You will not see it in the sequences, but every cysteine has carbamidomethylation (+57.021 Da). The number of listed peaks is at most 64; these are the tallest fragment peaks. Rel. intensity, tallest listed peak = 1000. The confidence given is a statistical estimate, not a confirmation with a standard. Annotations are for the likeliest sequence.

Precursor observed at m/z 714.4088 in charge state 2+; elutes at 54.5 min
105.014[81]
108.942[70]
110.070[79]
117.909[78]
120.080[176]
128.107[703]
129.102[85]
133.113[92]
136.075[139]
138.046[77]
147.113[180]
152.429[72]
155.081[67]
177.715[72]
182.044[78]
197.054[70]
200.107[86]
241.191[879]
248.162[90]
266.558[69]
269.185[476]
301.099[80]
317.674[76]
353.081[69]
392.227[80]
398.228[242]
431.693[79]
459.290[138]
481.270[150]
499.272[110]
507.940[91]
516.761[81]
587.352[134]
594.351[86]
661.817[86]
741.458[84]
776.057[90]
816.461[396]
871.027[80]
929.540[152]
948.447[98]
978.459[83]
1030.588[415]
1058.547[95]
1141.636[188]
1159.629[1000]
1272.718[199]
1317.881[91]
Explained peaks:
- 147.11: y1 +K
- 459.29: y4 +LQA
- 587.35: y5 +Q
- 816.46: y7 +TQ
- 929.54: y8 +L
- 1030.59: y9 +T
- 1159.63: y10 +E
- 1272.72: y11 +I
- 269.19: b2 +[Acetyl]-II
- 398.23: b3 +E
- 499.27: b4 +T
- 129.10: y1-H2O
- 481.27: b4-H2O
- 594.35: b5-H2O
- 128.11: a1
- 241.19: a2
What it could be: {"[Acetyl]-IIETLTQQLQAK": "secure, 99%"}
PTMs: acetylation on the N-terminus
Elemental formula: C63H110N16O21
Calculated mass: 1426.8031 Da
Mass error: -0.1 ppm
Intensity explained: 65%
Bond coverage: 8 of 11
From protein: Prefoldin subunit 2 (PFDN2, Q9UHV9)
Precursor neutral mass: 1426.803 Da

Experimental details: Source species: Homo sapiens. enzyme=trypsin. Fragmented using HCD.